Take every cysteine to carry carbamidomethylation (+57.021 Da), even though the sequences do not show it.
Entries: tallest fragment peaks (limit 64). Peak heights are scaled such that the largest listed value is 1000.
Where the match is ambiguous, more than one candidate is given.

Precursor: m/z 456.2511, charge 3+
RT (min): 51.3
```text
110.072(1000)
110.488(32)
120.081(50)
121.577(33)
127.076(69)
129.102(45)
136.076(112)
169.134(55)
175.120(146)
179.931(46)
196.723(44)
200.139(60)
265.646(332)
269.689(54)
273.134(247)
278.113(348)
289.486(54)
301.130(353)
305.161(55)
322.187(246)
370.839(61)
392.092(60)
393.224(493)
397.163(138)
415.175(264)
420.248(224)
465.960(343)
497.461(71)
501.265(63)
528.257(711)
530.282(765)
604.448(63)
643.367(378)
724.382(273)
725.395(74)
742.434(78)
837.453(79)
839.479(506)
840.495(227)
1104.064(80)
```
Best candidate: HYNIPVIHAFR
How sure: 0.99
Modifications: none
Elemental formula: C65H95N19O14
Calculated monoisotopic mass: 1365.7306 Da
Mass error: +0.6 ppm
Cleavages seen: 9 of 10
Source protein: Oxidative stress-induced growth inhibitor 1 (OSGIN1, Q9UJX0)
Taxon: Homo sapiens
Assignments: 110.072 (imm H), 120.081 (imm F), 136.076 (imm Y), 175.120 (y1), 265.646 (y4 2+), 273.134 (a2), 278.113 (internal-YN), 301.130 (b2), 305.161 (y2-NH3), 322.187 (y2), 393.224 (y3), 397.163 (b3-H2O), 415.175 (b3), 420.248 (y7 2+), 528.257 (b4), 530.282 (y4), 643.367 (y5), 724.382 (b6), 742.434 (y6), 837.453 (b7), 839.479 (y7)

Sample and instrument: The specimen is from Homo sapiens. Enzymatic digestion was performed using trypsin. Precursors were fragmented using HCD.